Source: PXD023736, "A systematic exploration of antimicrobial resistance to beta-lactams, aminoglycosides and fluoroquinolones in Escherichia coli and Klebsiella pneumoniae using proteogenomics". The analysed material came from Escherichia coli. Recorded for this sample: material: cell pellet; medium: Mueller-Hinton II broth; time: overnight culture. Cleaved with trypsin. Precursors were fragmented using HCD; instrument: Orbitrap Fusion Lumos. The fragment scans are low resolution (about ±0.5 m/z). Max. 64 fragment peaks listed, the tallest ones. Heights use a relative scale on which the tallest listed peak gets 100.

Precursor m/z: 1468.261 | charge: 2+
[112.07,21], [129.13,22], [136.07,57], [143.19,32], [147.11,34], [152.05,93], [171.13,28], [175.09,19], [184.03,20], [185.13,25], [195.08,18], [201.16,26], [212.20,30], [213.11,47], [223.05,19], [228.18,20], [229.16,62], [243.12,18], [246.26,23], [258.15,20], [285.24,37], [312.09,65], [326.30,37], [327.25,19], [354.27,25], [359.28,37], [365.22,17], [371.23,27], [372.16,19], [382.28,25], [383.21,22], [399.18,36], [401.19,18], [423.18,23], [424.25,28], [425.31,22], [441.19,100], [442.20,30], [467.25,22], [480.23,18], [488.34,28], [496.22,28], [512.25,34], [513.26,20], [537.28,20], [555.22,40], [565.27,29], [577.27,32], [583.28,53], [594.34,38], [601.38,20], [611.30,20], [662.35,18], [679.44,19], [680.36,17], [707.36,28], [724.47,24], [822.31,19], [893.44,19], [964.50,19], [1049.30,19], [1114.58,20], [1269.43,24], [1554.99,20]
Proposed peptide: GLNNPDLDAAVGEDLAQQLRDELELVK - firm
Cleavages seen: 14 of 26
Source protein: Peptide chain release factor 3 (prfC, P0A7I6)
Order taken from the database: G1-L2, A9-D14, L15-Q18, L19-E22
Annotation:
y1: 147.11
y2: 246.26
y3: 359.28
y4: 488.34
y5: 601.38
y9: 1114.58
y13: 1554.99
y19(2+): 1049.30
y23(2+): 1269.43
b2: 171.13
b3: 285.24
b4: 399.18
b5: 496.22
b6: 611.30
b7: 724.47
y1-H2O: 129.13
y2-H2O: 228.18
y2-NH3: 229.16
b4-NH3: 382.28
b6-NH3: 594.34
b7-NH3: 707.36
b8-NH3: 822.31
b9-NH3: 893.44
b10-NH3: 964.50
a2: 143.19
a4: 371.23
a6: 583.28